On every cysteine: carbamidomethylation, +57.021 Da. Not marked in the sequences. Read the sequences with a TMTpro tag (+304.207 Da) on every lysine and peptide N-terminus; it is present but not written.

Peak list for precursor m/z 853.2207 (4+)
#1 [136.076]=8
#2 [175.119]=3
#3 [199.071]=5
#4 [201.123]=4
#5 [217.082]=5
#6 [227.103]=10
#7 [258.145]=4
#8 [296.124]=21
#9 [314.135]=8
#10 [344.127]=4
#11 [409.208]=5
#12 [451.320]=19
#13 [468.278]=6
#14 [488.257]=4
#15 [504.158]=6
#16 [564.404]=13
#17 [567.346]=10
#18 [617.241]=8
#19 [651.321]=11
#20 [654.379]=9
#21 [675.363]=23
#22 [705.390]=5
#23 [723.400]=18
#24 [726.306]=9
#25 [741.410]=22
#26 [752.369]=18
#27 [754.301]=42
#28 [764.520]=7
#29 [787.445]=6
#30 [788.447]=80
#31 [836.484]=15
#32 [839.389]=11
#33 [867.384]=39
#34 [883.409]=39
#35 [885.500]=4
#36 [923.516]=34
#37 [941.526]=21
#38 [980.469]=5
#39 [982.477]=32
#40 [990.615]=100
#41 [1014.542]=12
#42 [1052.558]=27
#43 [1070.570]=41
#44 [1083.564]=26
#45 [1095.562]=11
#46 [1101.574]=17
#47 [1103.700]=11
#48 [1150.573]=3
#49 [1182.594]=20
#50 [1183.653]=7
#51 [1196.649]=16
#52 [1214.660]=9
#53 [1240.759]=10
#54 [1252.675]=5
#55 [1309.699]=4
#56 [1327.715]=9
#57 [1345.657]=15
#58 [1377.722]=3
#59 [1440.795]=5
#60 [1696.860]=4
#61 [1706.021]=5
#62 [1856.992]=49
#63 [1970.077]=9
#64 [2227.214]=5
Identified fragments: 451.320 = y1 +K | 564.404 = y2 +I | 764.520 = y4 +SI | 990.615 = y6 +PE | 1103.700 = y7 +I | 1240.759 = y8 +H | 1856.992 = y13 | 1970.077 = y14 +I | 2227.214 = y17 +SGL | 468.278 = b1 +Y | 567.346 = b2 +V | 654.379 = b3 +S | 741.410 = b4 +S | 941.526 = b6 +LS | 1070.570 = b7 +E | 1183.653 = b8 +L | 1327.715 = b10 +SG | 1440.795 = b11 +L | 723.400 = b4-H2O | 836.484 = b5-H2O | 923.516 = b6-H2O | 1052.558 = b7-H2O | 1252.675 = b9-H2O | 1309.699 = b10-H2O | 199.071 = int. SE-H2O | 201.123 = int. SL | 217.082 = int. SE | 227.103 = int. PE | 258.145 = int. LSG | 296.124 = int. PES-H2O | 314.135 = int. PES | 344.127 = int. PMD | 504.158 = int. PMDC | 617.241 = int. PMDCI | 754.301 = int. PMDCIH | 136.076 = immonium Y
First choice: YVSSLSELSGLIPMDCIHIPESIIK (0.99)
Modified residues: only the fixed ones
Monoisotopic mass: 3408.8534 Da
Share of listed intensity explained: 57%
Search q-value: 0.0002
Observed mass: 3408.854 Da
Residues the ladder does not order: L5-S6, S9-G10, P13-I17, P20-E21, S22-I23

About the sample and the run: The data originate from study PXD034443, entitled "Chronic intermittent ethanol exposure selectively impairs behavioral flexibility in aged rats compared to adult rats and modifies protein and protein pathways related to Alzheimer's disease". The sample was taken from Rattus norvegicus. Conditions of this sample: material: hippocampus; time: young adult (8 weeks old at start); tmt mix: ethanol gavage and water gavage rats; fraction: 12. Digestion of the proteins employed trypsin. What were the spectra measured on? Q Exactive HF.